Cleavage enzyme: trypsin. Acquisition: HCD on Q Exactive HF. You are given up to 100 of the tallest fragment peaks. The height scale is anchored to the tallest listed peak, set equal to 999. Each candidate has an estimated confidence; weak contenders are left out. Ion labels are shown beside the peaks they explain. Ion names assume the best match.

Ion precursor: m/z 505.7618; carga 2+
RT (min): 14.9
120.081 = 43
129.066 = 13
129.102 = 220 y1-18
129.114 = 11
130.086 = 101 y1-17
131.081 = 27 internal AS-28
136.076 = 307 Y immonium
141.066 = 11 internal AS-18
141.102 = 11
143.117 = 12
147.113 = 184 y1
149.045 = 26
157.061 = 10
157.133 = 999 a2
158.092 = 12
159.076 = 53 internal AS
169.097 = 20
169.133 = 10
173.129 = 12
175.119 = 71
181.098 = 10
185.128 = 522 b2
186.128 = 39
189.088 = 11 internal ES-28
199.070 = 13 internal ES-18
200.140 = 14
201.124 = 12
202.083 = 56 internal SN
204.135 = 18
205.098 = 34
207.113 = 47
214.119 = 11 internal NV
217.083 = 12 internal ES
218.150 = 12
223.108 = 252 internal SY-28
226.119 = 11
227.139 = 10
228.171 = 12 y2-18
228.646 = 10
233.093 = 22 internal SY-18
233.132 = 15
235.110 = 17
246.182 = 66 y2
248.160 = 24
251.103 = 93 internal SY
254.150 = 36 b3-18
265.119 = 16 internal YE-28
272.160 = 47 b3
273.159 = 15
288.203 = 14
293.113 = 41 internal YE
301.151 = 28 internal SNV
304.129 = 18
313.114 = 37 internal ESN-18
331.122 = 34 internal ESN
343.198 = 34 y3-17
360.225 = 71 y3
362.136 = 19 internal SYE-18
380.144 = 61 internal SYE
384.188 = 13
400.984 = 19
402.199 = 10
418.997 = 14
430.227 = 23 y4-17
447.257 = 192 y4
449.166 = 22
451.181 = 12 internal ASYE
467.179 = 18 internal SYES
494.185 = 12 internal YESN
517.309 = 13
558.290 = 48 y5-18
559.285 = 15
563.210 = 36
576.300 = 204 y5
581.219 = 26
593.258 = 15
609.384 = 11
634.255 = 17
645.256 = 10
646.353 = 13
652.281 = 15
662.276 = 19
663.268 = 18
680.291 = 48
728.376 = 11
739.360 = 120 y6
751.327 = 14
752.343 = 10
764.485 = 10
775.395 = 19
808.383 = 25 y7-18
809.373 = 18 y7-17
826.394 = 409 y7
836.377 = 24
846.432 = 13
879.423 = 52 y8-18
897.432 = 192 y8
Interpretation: LASYESNVK (99%)
Modifications: none
Precursor mass error: +1.0 ppm
Backbone bonds with an ion: 8 of 8
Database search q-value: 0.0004